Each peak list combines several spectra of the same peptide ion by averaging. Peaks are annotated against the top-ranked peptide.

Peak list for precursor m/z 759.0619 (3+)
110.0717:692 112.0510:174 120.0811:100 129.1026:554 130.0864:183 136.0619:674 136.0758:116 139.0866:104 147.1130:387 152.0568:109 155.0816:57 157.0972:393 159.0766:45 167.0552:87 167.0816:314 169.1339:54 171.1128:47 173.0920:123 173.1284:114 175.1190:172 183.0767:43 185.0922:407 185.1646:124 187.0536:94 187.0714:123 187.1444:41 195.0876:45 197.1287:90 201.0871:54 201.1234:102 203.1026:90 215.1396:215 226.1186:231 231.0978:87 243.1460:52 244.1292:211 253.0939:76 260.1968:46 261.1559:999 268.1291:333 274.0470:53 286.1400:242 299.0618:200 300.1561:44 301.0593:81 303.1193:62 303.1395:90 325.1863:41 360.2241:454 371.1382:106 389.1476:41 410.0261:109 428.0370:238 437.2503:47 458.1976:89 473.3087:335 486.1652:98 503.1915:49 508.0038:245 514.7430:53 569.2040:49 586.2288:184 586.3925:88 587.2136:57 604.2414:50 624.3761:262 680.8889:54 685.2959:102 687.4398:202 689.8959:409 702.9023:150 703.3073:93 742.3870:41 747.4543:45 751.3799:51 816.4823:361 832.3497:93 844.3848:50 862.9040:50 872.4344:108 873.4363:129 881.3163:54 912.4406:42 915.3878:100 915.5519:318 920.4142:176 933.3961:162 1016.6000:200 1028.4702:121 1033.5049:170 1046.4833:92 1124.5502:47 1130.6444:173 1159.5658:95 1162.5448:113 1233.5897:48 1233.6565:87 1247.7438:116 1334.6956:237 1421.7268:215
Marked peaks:
ion	m/z
y1	147.1130
y2	261.1559
y3	360.2241
y4	473.3087
y5	586.3925
y6	687.4398
y7	816.4823
y8	915.5519
y9	1016.6000
y10	1130.6444
b2	187.0714
y1-18	129.1026
y1-17	130.0864
y2-18	243.1460
y2-17	244.1292
a2	159.0766
int(PST-18)	268.1291
int(PST)	286.1400
Assignment: N[Deamidated]AKTQRPSTC[Carbamidomethyl]NTVETLLVNK
Estimated confidence: 98%
Modified residues: deamidation on N1 and carbamidomethylation on C10
Chemical formula: C94H163N29O34S
Monoisotopic mass: 2274.1638 Da
Matched intensity: 33%
Protein's organism: Escherichia coli
Order not fixed by the main ion series: N1-A2, K3-C10

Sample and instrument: The origin of the sample is Escherichia coli. Peptides were fragmented with HCD.